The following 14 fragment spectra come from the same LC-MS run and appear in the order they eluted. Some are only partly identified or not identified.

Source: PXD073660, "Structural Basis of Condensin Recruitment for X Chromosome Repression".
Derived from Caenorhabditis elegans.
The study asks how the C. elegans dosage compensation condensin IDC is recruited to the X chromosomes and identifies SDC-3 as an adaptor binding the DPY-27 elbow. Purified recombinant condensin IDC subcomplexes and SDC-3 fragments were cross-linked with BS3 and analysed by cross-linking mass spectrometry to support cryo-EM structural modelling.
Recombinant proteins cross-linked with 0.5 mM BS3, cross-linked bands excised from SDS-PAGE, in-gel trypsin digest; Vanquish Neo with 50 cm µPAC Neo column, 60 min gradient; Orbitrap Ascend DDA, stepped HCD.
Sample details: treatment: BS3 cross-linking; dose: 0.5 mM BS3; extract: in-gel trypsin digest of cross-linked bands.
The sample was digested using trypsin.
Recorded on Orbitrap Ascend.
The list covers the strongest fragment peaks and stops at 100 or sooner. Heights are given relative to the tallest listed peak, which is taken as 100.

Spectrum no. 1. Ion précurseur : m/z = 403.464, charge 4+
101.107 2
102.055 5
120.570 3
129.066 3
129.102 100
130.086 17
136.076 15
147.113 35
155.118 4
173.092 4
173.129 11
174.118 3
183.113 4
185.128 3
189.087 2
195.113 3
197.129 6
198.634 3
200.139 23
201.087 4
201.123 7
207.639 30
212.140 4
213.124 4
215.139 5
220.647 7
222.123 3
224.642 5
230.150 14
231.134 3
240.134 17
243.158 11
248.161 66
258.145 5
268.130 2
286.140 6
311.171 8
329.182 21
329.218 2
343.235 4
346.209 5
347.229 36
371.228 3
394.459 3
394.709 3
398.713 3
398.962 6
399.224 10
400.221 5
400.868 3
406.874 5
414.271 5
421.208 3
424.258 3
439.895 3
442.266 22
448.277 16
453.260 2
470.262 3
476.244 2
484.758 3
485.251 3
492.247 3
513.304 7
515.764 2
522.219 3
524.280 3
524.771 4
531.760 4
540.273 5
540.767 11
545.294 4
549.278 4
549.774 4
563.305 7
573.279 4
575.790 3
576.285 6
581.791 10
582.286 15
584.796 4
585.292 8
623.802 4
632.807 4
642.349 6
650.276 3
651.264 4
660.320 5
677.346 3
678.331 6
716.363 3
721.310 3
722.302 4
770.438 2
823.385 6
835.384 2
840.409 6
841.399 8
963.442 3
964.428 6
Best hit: AKEIAEKYN(deam)DTVTK
Confidence: 65%
Alternative assignments: AKEIAEKYNDTVTK via the M+1 peak, 20%
Either deamidation, or the instrument picked a heavier isotope.
Interpreted peaks for the leading candidate: y1 = 147.11, y2 = 248.16, y3 = 347.23, y3++ = 174.12, y4 = 448.28, y4++ = 224.64, y5 = 563.31, y6 = 678.33, y7 = 841.40, y8++ = 485.25, y9++ = 549.77, y10++ = 585.29, b2 = 200.14, b3 = 329.18, b4 = 442.27, b5 = 513.30, b6 = 642.35, b7 = 770.44, b9++ = 524.77, b10++ = 582.29, b11++ = 632.81, y1-H2O = 129.10, y1-NH3 = 130.09, y2-H2O = 230.15, y2-NH3 = 231.13, y3-H2O = 329.22, y5-H2O = 545.29, y6-H2O = 660.32, y7-H2O = 823.39, y8-H2O++ = 476.24, y9-H2O++ = 540.77, y10-H2O++ = 576.29, b2-NH3 = 183.11, b3-H2O = 311.17, b4-H2O = 424.26, b4-NH3++ = 213.12, b9-H2O++ = 515.76, b10-H2O++ = 573.28, b11-H2O++ = 623.80, a4 = 414.27, parent-H2O++++ = 398.96, int(AE-CO) = 173.09, int(TV-CO) = 173.13, int(IA) = 185.13, int(AE) = 201.09, int(TV) = 201.12, int(KE-H2O) = 240.13, int(KE) = 258.15, int(KEI) = 371.23, int(EKY) = 421.21, int(AEKY) = 492.25, int(KYN(deam)D) = 522.22, imm(K) = 101.11, imm(E) = 102.06, imm(Y) = 136.08

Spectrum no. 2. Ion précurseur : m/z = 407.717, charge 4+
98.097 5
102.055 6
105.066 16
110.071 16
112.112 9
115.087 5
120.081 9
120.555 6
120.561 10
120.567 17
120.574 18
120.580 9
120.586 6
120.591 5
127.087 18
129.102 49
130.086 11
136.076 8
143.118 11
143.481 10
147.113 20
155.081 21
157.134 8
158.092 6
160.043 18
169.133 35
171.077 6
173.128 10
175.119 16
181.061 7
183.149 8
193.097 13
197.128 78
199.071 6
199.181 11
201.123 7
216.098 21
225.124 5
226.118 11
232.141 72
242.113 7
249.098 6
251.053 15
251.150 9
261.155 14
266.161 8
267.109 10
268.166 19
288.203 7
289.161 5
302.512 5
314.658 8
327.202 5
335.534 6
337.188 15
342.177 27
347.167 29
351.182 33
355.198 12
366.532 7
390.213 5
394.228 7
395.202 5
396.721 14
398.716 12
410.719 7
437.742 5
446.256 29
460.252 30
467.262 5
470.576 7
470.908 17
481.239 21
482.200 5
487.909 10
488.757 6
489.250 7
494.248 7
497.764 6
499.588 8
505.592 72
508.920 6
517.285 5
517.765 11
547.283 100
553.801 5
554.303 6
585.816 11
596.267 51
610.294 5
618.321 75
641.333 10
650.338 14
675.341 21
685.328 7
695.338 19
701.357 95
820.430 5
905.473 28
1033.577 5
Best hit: LSQEHKPLVD(cam)YNK
Confidence: 45%
Interpreted peaks: y1 = 147.11, y2 = 261.16, y4 = 596.27, y5 = 695.34, y7 = 905.47, y8 = 1033.58, y8++ = 517.29, y9++ = 585.82, y10++ = 650.34, y12+++ = 505.59, b2 = 201.12, b7 = 820.43, b7++ = 410.72, b8++ = 467.26, y1-H2O = 129.10, y1-NH3 = 130.09, y10-H2O++ = 641.33, b11-H2O++ = 675.34, a2 = 173.13, int(EHK) = 395.20, int(SQEH) = 482.20, imm(E) = 102.06, imm(H) = 110.07, imm(Y) = 136.08

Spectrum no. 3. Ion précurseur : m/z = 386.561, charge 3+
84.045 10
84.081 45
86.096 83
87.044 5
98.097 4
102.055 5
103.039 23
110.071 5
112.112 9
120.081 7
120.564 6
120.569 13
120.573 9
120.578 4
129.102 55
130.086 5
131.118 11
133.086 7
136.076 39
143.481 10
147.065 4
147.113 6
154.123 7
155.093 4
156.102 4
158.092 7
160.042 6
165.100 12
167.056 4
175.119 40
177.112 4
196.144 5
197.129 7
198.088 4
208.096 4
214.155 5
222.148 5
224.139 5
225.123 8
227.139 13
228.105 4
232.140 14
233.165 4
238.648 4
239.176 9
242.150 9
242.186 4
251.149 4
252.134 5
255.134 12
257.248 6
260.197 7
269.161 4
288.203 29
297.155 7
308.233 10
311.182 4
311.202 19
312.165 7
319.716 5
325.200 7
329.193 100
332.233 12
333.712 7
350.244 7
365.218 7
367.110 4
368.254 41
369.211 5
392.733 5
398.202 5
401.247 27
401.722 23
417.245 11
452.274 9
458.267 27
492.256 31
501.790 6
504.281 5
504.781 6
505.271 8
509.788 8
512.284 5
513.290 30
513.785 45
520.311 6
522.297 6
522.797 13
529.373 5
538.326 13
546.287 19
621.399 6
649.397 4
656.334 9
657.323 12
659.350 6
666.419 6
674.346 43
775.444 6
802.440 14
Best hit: LQLKQEEIR via the M+1 peak
Confidence: 99%
Order not shown by the fragments: none
Interpreted peaks: y1 = 175.12, y2 = 288.20, y3 = 417.25, y4 = 546.29, y5 = 674.35, y6 = 802.44, y6++ = 401.72, y7++ = 458.27, y8++ = 522.30, b2 = 242.15, y1-NH3 = 158.09, y5-H2O = 656.33, y5-NH3 = 657.32, y8-H2O++ = 513.29, y8-NH3++ = 513.79, b2-H2O = 224.14, b2-NH3 = 225.12, b4-H2O++ = 233.17, a2 = 214.16, imm(E-H2O) = 84.05, imm(K-NH3) = 84.08, imm(L/I) = 86.10, imm(E) = 102.06, y8++ M+1 = 522.80

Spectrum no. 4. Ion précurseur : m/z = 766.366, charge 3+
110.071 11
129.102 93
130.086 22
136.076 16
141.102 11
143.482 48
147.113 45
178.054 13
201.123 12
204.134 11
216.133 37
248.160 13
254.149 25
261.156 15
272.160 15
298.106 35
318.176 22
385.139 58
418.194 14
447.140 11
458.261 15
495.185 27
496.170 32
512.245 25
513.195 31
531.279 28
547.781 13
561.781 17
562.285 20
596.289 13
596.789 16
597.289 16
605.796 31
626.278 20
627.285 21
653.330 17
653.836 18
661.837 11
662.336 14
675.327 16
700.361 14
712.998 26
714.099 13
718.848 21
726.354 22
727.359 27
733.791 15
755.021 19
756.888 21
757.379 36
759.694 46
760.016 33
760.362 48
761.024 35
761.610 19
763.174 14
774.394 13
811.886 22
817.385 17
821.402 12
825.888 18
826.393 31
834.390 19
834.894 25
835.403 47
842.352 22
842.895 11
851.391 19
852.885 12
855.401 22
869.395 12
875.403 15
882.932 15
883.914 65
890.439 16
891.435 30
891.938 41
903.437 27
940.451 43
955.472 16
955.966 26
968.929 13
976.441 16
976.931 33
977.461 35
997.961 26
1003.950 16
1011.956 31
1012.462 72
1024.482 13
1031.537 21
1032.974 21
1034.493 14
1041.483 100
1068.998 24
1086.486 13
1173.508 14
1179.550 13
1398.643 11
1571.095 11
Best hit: SKSDIGSADNYQKEVDE(cam)INK
Confidence: 60%
Alternative assignments: SKSDIGSADNYQKEVD(cam)EINK, 10%
Same sequence; the site is what is uncertain.
Interpreted peaks for the leading candidate: y1 = 147.11, y2 = 261.16, y6 = 774.39, y7 = 903.44, y8 = 1031.54, y10++ = 661.84, y11++ = 718.85, y14++ = 855.40, y15++ = 883.91, y16++ = 940.45, y17++ = 997.96, y18++ = 1041.48, b2 = 216.13, b4 = 418.19, b5 = 531.28, b7 = 675.33, b15++ = 811.89, b16++ = 869.40, y1-H2O = 129.10, y1-NH3 = 130.09, y6-NH3 = 757.38, y10-NH3++ = 653.33, y15-NH3++ = 875.40, y18-NH3++ = 1032.97, parent-H2O+++ = 760.36, imm(Y) = 136.08, y10-NH3++ M+1 = 653.84, y10++ M+1 = 662.34

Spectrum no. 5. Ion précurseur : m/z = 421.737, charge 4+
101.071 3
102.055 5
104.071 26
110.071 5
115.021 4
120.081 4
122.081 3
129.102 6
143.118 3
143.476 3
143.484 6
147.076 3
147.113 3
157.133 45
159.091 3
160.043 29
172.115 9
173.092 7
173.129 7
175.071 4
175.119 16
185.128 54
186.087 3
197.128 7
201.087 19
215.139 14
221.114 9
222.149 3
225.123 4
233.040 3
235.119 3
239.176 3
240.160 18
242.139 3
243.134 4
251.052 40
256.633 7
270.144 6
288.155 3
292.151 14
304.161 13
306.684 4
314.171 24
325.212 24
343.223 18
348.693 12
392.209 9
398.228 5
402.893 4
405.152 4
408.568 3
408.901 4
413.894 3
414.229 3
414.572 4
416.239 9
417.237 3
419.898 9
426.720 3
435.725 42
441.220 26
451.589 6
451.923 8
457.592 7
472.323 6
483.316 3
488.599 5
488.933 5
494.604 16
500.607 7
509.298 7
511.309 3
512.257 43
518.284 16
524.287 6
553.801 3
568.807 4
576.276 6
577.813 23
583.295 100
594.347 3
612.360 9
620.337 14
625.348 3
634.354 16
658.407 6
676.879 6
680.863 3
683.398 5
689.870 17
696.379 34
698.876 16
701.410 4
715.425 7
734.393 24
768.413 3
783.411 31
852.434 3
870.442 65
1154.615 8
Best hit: TRIAELKSSIAAHER via the M+2 peak
Confidence: 85%
Order not shown by the fragments: T1-A4, E5-K7
Interpreted peaks: y1 = 175.12, y2 = 304.16, y3 = 441.22, y3++ = 221.11, y4 = 512.26, y4++ = 256.63, y5 = 583.30, y5++ = 292.15, y6 = 696.38, y6++ = 348.69, y7 = 783.41, y7++ = 392.21, y8 = 870.44, y8++ = 435.73, y11+++ = 414.23, y8-H2O = 852.43, y8-H2O++ = 426.72, b12-H2O++ = 612.36, int(SSI-H2O) = 270.14, int(SSI) = 288.16, int(IAE) = 314.17, imm(E) = 102.06, imm(H) = 110.07

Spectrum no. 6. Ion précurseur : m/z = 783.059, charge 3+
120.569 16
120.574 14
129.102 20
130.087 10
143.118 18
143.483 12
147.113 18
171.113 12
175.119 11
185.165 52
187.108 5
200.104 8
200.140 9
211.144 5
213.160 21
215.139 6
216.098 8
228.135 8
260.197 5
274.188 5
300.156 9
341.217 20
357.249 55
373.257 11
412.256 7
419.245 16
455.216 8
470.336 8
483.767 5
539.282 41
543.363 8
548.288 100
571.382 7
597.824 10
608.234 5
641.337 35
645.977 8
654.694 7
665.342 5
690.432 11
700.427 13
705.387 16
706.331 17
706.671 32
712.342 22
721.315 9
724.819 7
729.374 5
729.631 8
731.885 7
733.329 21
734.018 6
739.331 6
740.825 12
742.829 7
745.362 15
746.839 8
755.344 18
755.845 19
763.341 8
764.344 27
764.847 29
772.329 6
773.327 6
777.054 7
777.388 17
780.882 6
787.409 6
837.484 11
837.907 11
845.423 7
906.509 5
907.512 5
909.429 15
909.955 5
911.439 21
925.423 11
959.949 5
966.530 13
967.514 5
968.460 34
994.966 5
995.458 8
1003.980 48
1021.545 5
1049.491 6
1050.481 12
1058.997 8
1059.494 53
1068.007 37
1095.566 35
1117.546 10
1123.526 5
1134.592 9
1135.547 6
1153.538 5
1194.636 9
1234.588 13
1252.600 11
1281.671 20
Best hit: IVQANFNC(triox)KSVEEHETLPLK
Confidence: 90%
Order not shown by the fragments: none
Interpreted peaks: y1 = 147.11, y2 = 260.20, y3 = 357.25, y4 = 470.34, y5 = 571.38, y6 = 700.43, y7 = 837.48, y7++ = 419.25, y8 = 966.53, y8++ = 483.77, y9 = 1095.57, y9++ = 548.29, y10 = 1194.64, y10++ = 597.82, y11 = 1281.67, y11++ = 641.34, y12++ = 705.39, y13++ = 780.88, y14++ = 837.91, y15++ = 911.44, y16++ = 968.46, y17++ = 1003.98, y18++ = 1068.01, y18+++ = 712.34, y19++ = 1117.55, y19+++ = 745.36, b2 = 213.16, b3 = 341.22, b4 = 412.26, b7 = 787.41, b10 = 1153.54, b11 = 1252.60, b13++ = 755.85, y1-H2O = 129.10, y1-NH3 = 130.09, y9-H2O++ = 539.28, y16-NH3++ = 959.95, y17-H2O++ = 994.97, y17-NH3++ = 995.46, y18-H2O++ = 1059.00, y18-NH3++ = 1059.49, b11-H2O = 1234.59, b13-H2O++ = 746.84, a2 = 185.17, parent-H2O+++ = 777.05, parent-NH3+++ = 777.39, int(SV) = 187.11, int(QA) = 200.10, int(VQ-CO) = 200.14, int(LP) = 211.14, int(TL) = 215.14, int(VQ) = 228.14

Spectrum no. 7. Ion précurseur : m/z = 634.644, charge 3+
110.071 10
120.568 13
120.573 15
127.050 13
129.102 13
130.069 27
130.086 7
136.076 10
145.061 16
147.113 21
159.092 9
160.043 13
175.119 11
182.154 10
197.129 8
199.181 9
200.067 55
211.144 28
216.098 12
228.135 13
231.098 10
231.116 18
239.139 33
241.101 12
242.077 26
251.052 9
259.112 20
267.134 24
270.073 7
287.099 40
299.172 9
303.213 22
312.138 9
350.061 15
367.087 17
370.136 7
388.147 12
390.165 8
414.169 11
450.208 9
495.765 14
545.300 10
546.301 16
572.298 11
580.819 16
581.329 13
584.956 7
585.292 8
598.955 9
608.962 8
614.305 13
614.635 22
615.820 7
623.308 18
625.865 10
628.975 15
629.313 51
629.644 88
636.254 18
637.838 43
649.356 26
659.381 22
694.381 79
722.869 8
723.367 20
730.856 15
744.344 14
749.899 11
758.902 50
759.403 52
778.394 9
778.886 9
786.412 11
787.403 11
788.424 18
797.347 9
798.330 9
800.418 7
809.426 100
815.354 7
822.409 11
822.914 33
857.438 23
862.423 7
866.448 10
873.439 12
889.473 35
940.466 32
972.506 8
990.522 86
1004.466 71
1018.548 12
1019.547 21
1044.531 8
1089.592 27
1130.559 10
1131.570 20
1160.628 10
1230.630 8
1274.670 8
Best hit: (+26)-MTAQSQVSWAHPEYIK
Confidence: 40%
Interpreted peaks: y1 = 147.11, y5 = 649.36, y6 = 786.41, y7 = 857.44, y9 = 1130.56, y12++ = 722.87, y14++ = 822.41, b2 = 259.11, y1-H2O = 129.10, y1-NH3 = 130.09, b2-H2O = 241.10, b3-H2O = 312.14, a1 = 130.07, a2 = 231.12, parent-NH3+++ = 628.98, imm(H) = 110.07, imm(Y) = 136.08, imm(W) = 159.09

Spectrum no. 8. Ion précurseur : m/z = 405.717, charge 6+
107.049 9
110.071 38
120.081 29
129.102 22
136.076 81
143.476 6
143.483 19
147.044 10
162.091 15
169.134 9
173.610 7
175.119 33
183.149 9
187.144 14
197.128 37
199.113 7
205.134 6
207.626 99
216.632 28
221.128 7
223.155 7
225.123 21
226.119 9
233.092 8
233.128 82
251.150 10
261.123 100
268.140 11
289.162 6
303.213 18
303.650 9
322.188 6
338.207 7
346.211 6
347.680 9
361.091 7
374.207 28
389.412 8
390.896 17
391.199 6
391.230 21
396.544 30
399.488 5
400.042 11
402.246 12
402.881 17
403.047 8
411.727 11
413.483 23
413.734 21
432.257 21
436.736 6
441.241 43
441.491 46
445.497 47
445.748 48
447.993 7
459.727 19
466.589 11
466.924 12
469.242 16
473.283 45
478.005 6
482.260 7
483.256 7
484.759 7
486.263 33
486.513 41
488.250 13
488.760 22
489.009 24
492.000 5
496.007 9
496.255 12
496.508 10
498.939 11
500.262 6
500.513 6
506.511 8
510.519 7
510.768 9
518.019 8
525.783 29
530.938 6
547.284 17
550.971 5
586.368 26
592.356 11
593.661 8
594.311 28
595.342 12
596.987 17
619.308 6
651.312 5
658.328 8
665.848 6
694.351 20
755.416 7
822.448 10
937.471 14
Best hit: (+26)-YALNYQRPPLHIDKFDEKR
Confidence: 85%
Order not shown by the fragments: Y1-A2, P9-L10
Interpreted peaks: y1 = 175.12, y2 = 303.21, y3 = 432.26, y3++ = 216.63, y4 = 547.28, y5 = 694.35, y5++ = 347.68, y6 = 822.45, y6++ = 411.73, y7 = 937.47, y7++ = 469.24, y8++ = 525.78, y9++ = 594.31, y9+++ = 396.54, y11+++ = 466.59, y12+++ = 498.94, y13+++ = 550.97, y14+++ = 593.66, b2 = 261.12, b3 = 374.21, b4 = 488.25, b5 = 651.31, y3-H2O++ = 207.63, b7-NH3++ = 459.73, a1 = 162.09, a2 = 233.13, a3 = 346.21, parent-NH3^6 = 402.88, int(LH-CO) = 223.16, int(LH) = 251.15, int(LNY) = 391.20, imm(H) = 110.07, imm(F) = 120.08, imm(Y) = 136.08, parent-NH3^6 M+1 = 403.05, y11+++ M+1 = 466.92

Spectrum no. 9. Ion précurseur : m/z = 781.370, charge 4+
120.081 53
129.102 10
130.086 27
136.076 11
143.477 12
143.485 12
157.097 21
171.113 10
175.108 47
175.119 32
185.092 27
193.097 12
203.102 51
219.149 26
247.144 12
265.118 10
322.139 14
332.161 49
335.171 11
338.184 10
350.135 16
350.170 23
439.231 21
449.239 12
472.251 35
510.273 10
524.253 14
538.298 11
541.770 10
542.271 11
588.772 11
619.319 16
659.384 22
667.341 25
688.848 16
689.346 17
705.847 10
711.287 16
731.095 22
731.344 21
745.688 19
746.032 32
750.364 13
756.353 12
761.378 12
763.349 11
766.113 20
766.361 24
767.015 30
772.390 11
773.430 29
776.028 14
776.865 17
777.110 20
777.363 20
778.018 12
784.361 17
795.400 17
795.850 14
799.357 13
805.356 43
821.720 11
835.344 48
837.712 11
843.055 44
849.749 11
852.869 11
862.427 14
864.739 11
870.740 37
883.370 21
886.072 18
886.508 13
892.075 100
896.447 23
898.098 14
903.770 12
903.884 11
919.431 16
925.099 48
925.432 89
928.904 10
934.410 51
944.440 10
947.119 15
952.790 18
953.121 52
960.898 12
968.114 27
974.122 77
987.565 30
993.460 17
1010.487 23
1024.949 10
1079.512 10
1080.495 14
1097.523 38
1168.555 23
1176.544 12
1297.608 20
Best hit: TTFVFLDHLKDTDTSGM(diox)DSTMKFPAER
Confidence: 25%
Alternative assignments: TTFVFLDHLKDTDTSGMDSTM(diox)KFPAER, 15%
Same sequence; the site is what is uncertain.
Interpreted peaks for the leading candidate: y1 = 175.12, y4 = 472.25, y5 = 619.32, y15++ = 852.87, y17++ = 960.90, y18++ = 1024.95, y20+++ = 767.02, y21+++ = 805.36, y22+++ = 843.06, y23+++ = 892.08, y24+++ = 925.10, y25+++ = 974.12, b2 = 203.10, b3 = 350.17, b4 = 449.24, b2-H2O = 185.09, b3-H2O = 332.16, a2 = 175.11, parent-H2O++++ = 776.87, parent-NH3++++ = 777.11, imm(F) = 120.08, parent-NH3++++ M+1 = 777.36, y24+++ M+1 = 925.43

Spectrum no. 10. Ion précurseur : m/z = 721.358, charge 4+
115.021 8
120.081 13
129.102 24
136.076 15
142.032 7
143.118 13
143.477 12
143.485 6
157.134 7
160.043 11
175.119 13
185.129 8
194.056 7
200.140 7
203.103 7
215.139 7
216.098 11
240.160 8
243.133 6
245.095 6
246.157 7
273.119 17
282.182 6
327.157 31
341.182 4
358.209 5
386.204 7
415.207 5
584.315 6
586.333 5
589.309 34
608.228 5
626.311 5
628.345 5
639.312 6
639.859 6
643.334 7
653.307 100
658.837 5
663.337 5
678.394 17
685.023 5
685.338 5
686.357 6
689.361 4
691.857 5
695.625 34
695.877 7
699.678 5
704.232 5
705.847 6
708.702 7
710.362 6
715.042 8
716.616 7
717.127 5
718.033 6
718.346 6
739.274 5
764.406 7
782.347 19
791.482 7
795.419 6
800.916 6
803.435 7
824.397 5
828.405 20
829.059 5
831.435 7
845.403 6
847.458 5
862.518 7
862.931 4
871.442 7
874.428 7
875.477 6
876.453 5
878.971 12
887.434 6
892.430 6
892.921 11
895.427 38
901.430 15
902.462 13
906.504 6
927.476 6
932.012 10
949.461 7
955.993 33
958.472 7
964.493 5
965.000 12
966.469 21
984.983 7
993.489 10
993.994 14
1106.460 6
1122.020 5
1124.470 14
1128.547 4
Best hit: TNGIMTGGYNDPGNKPALIALEPM(ox)YAR via the M+2 peak
Confidence: 85%
Order not shown by the fragments: T1-N2, M5-D11, P12-L18, P23-Y25
Interpreted peaks: y1 = 175.12, y2 = 246.16, y5 = 653.31, y5++ = 327.16, y6 = 782.35, y7 = 895.43, y8 = 966.47, y16++ = 878.97, b2 = 216.10, b3 = 273.12, b4 = 386.20, b11 = 1124.47, b18++ = 901.43, b20++ = 993.49, y5-CH4SO = 589.31, y7-CH4SO = 831.44, y17-H2O++ = 927.48, b11-H2O = 1106.46, b18-H2O++ = 892.43, b18-NH3++ = 892.92, b20-NH3++ = 984.98, a4 = 358.21, int(PAL) = 282.18, imm(Y) = 136.08, b20++ M+1 = 993.99

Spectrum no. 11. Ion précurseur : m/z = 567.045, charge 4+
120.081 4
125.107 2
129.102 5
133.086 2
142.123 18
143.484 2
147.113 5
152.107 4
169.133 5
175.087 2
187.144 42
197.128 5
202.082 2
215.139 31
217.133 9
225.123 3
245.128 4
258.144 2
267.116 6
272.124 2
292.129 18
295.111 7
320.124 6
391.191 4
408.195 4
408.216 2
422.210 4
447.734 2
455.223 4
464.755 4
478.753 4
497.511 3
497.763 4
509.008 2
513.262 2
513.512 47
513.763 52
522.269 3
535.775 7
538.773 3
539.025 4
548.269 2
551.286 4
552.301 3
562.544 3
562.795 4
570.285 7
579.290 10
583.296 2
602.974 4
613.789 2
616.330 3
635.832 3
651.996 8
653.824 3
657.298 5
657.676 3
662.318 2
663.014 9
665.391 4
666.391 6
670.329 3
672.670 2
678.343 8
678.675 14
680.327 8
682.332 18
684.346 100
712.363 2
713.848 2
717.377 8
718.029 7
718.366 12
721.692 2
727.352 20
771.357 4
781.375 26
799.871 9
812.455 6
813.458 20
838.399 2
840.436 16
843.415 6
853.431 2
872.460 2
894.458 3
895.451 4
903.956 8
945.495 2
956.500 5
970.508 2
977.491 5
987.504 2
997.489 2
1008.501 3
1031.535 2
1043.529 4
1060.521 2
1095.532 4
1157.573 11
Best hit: ITPFTFH(cam)GVISNITEM(ox)KEK
Confidence: 70%
Interpreted peaks: y1 = 147.11, y4 = 551.29, y5 = 680.33, y6 = 781.38, y6++ = 391.19, y7 = 894.46, y7++ = 447.73, y8 = 1008.50, y9 = 1095.53, y9++ = 548.27, y14++ = 853.43, y15++ = 903.96, y15+++ = 602.97, y16++ = 977.49, y16+++ = 652.00, y17+++ = 684.35, y17++++ = 513.51, y18+++ = 718.03, y18++++ = 538.77, b2 = 215.14, y1-H2O = 129.10, y2-H2O = 258.14, y5-CH4SO = 616.33, y5-H2O = 662.32, y6-CH4SO = 717.38, y9-CH4SO = 1031.54, y15-NH3++ = 895.45, y16-CH4SO++ = 945.50, b2-H2O = 197.13, a2 = 187.14, parent-H2O++++ = 562.54, imm(F) = 120.08, y17++++ M+1 = 513.76, y18++++ M+1 = 539.03, parent-H2O++++ M+1 = 562.80, y18+++ M+1 = 718.37

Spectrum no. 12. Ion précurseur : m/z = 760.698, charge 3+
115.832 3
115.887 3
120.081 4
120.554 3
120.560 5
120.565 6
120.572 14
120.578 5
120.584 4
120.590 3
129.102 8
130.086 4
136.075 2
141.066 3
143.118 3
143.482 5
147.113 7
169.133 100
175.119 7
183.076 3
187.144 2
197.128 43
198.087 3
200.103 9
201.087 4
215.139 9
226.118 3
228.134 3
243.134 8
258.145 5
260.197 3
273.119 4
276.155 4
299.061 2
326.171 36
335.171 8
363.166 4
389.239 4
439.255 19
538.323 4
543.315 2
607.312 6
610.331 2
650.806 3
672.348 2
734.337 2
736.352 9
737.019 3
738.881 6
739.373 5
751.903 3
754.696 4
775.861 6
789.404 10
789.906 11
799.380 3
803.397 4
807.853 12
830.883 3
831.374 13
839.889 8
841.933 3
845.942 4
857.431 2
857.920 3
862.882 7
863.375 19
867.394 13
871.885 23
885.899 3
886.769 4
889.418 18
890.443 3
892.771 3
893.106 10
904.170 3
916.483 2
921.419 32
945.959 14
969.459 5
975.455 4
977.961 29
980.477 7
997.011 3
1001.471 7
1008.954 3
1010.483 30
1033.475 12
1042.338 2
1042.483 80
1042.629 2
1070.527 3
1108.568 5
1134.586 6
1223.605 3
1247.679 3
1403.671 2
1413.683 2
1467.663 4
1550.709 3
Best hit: (ac)-AVELVQMDEDKLMEAM(ox)IEK
Confidence: 35%
Interpreted peaks: y1 = 147.11, y2 = 276.16, y3 = 389.24, y5 = 607.31, y6 = 736.35, y7 = 867.39, y8 = 980.48, y9 = 1108.57, y10 = 1223.61, y12 = 1467.66, y12++ = 734.34, b11++ = 650.81, b12 = 1413.68, y1-H2O = 129.10, y1-NH3 = 130.09, y2-H2O = 258.15, y5-CH4SO = 543.32, y7-CH4SO = 803.40, y8-CH4SO = 916.48, y12-CH4SO = 1403.67, parent-H2O+++ = 754.70

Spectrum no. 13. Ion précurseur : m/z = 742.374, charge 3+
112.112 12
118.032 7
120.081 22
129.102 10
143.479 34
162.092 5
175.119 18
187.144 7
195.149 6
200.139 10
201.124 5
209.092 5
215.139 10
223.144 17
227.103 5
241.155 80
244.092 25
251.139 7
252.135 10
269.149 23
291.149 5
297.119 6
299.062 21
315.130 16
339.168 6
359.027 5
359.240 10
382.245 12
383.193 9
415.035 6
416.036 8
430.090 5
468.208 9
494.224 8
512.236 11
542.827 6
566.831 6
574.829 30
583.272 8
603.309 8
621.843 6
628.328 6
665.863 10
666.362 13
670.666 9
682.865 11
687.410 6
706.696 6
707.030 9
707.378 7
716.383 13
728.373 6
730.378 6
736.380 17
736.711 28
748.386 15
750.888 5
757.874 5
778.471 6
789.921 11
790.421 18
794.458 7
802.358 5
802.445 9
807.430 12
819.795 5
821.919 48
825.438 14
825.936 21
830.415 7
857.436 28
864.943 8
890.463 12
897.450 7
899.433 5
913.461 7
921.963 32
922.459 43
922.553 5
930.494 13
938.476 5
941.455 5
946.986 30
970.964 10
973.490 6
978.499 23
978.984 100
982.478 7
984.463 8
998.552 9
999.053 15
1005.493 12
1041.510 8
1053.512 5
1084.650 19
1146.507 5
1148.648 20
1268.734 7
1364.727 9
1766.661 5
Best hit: (+26)-EINEAFMTDPEKFM(ox)LLVR
Confidence: 80%
Interpreted peaks: y1 = 175.12, y6 = 794.46, y7 = 922.55, y9 = 1148.65, y9++ = 574.83, y11 = 1364.73, y11++ = 682.87, y12++ = 748.39, y13++ = 821.92, y14++ = 857.44, y15++ = 921.96, y16++ = 978.98, b2 = 269.15, b3 = 383.19, b4 = 512.24, b5 = 583.27, y9-CH4SO = 1084.65, y9-CH4SO++ = 542.83, y12-CH4SO++ = 716.38, y13-CH4SO++ = 789.92, y14-CH4SO++ = 825.44, y16-CH4SO++ = 946.99, b2-H2O = 251.14, b4-H2O = 494.22, a2 = 241.16, int(NEA-H2O) = 297.12, int(NEA) = 315.13, imm(F) = 120.08, y13-CH4SO++ M+1 = 790.42, y14-CH4SO++ M+1 = 825.94, y15++ M+1 = 922.46

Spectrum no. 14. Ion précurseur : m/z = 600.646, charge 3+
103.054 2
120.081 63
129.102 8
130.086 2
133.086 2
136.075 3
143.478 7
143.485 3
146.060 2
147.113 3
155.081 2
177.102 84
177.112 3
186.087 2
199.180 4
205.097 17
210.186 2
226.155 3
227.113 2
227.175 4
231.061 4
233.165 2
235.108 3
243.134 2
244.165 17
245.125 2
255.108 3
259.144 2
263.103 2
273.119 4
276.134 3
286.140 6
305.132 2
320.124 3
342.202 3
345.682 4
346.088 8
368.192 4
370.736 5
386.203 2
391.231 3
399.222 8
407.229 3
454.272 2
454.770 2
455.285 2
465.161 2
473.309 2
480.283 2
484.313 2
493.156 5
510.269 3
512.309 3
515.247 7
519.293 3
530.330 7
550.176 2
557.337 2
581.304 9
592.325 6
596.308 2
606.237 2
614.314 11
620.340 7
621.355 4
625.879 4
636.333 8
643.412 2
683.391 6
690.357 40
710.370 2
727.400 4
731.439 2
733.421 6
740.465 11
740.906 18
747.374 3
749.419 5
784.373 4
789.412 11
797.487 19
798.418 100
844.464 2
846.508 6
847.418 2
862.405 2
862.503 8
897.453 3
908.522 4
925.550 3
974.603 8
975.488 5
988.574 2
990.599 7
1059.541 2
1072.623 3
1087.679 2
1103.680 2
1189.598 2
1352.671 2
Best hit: no confident match